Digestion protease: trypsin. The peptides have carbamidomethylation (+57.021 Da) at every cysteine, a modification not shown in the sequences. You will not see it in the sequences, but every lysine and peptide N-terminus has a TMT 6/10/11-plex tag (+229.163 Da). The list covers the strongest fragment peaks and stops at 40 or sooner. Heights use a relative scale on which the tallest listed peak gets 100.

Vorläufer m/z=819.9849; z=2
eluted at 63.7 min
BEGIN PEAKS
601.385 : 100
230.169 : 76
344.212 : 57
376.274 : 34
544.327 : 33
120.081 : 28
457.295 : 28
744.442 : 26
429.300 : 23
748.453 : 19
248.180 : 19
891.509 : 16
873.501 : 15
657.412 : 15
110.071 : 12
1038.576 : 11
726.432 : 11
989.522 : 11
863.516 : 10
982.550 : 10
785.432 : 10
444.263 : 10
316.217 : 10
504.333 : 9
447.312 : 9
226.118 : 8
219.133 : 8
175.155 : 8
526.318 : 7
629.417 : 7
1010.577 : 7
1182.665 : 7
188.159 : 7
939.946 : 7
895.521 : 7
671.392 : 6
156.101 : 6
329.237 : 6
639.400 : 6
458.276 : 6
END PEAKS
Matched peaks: 601.39 y4 | 230.17 whole tag | 344.21 b1 | 376.27 y1 | 544.33 b3 | 120.08 immonium F | 457.30 b2 | 744.44 b5 | 429.30 a2 | 748.45 y5 | 891.51 b6 | 873.50 b6-H2O | 657.41 b4 | 1038.58 b7 | 726.43 b5-H2O | 863.52 a6 | 982.55 y7 | 316.22 a1 | 504.33 y3 | 447.31 y2 | 226.12 int. PGA | 526.32 b3-H2O | 629.42 a4 | 1010.58 a7 | 1182.67 y9 | 895.52 y6 | 639.40 b4-H2O
Candidates, best first: {"NISLSFFPGAK": "99%"}
Calculated mass: 1637.9547 Da
Precursor error: +0.3 ppm
Explained intensity: 84%
Bond coverage: 10 of 10
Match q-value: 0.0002
Measured neutral mass: 1637.955 Da